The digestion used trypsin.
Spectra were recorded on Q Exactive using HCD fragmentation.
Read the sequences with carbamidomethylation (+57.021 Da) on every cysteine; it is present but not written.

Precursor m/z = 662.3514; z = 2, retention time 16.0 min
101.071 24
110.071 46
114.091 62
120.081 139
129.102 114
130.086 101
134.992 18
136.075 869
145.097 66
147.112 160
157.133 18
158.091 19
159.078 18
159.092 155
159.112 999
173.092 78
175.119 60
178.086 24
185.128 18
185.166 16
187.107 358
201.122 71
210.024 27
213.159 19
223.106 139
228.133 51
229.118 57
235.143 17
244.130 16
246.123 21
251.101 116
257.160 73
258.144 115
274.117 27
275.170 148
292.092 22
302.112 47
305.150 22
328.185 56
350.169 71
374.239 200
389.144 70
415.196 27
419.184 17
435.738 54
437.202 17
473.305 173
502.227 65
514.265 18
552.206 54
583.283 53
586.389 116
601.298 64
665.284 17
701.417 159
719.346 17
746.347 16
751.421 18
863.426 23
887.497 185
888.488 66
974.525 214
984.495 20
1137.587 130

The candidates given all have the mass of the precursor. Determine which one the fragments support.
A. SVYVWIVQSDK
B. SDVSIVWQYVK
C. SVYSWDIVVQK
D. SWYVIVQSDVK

Option: C; peptide: SVYSWDIVVQK.

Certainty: 99%
Peak labels: 147.112 [y1+], 275.170 [y2+], 374.239 [y3+], 473.305 [y4+], 586.389 [y5+], 701.417 [y6+], 887.497 [y7+], 974.525 [y8+], 1137.587 [y9+], 187.107 [b2+], 350.169 [b3+], 437.202 [b4+], 129.102 [y1-H2O+], 130.086 [y1-NH3+], 257.160 [y2-H2O+], 258.144 [y2-NH3+], 435.738 [y7-NH3++], 159.112 [a2+], 185.166 [internal IV-CO], 201.122 [internal DI-CO], 213.159 [internal IV], 223.106 [internal YS-CO], 228.133 [internal VQ], 229.118 [internal DI], 246.123 [internal SW-CO], 251.101 [internal YS], 274.117 [internal SW], 302.112 [internal WD], 328.185 [internal DIV], 389.144 [internal SWD], 415.196 [internal WDI], 502.227 [internal SWDI], 514.265 [internal WDIV], 552.206 [internal YSWD], 101.071 [imm. Q], 136.075 [imm. Y], 159.092 [imm. W]